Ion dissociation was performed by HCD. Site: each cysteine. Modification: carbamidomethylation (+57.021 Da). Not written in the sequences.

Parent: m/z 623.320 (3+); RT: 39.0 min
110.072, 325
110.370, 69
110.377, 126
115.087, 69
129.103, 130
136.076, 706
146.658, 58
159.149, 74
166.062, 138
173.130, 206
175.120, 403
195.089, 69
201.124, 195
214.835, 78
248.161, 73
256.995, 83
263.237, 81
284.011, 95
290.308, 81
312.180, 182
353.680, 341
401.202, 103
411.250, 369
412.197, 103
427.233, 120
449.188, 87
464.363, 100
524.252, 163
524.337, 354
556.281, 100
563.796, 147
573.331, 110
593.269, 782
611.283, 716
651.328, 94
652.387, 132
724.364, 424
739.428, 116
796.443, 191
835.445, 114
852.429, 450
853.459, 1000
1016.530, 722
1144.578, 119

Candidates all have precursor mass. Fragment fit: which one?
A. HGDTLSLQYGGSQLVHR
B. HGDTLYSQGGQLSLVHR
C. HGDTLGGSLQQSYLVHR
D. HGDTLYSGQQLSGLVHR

The answer is A.

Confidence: 0.99
Explained peaks:
imm H: 110.072
imm Y: 136.076
internal-LS-CO: 173.130
y1: 175.120
b2: 195.089
internal-LS: 201.124
y2: 312.180
b7-H2O++: 353.680
y3: 411.250
y8++: 427.233
b5: 524.252
y4: 524.337
y10-H2O++: 563.796
b6-H2O: 593.269
b6: 611.283
y5: 652.387
b7: 724.364
y6: 739.428
y7: 796.443
y8-H2O: 835.445
b8: 852.429
y8: 853.459
y9: 1016.530
y10: 1144.578